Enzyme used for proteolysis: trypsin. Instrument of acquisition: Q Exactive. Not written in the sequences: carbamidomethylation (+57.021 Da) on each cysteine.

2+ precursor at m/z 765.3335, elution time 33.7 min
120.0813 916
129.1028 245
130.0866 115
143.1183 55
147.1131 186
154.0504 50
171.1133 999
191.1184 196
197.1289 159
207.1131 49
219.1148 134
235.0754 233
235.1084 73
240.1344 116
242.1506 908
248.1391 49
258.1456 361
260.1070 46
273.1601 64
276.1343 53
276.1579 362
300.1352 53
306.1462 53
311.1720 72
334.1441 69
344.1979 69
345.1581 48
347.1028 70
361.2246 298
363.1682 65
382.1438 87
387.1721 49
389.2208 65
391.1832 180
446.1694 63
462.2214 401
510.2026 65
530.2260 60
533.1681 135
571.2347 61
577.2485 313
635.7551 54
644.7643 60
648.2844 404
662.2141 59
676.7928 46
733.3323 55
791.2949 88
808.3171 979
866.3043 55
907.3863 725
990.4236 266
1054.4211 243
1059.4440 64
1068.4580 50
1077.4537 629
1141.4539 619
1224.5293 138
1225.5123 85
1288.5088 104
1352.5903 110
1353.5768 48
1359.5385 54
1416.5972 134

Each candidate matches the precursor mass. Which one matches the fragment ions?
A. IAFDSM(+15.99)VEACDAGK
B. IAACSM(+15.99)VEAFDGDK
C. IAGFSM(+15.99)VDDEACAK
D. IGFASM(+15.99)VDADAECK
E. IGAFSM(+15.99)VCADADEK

E, i.e. IGAFSM(+15.99)VCADADEK.

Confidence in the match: near certain
Peak annotations:
m/z 171.11: b2
m/z 808.32: y7
m/z 120.08: immonium F
m/z 242.15: b3
m/z 907.39: y8
m/z 1077.45: y10-CH4SO
m/z 1141.45: y10
m/z 648.28: y6
m/z 462.22: y4
m/z 276.16: y2
m/z 258.15: y2-H2O
m/z 577.25: y5
m/z 361.22: a4
m/z 990.42: y9-CH4SO
m/z 129.10: y1-H2O
m/z 1054.42: y9
m/z 235.08: internal SM(+15.99)
m/z 191.12: internal AF-CO
m/z 147.11: y1
m/z 391.18: y3
m/z 1224.53: y11-CH4SO
m/z 219.11: internal AF
m/z 130.09: y1-NH3
m/z 1352.59: y13-CH4SO
m/z 791.29: y7-NH3
m/z 382.14: internal FSM(+15.99)
m/z 235.11: internal FS
m/z 347.10: internal CAD
m/z 334.14: internal SM(+15.99)V
m/z 363.17: internal GAFS
m/z 389.22: b4
m/z 446.17: internal VCAD
m/z 571.23: y10(2+)
m/z 644.76: y11(2+)
m/z 733.33: precursor-CH4SO(2+)
m/z 143.12: a2
m/z 635.76: y11-H2O(2+)
m/z 276.13: internal GAF
m/z 306.15: internal AFS
m/z 1068.46: b10
m/z 207.11: internal FS-CO
m/z 260.11: internal VC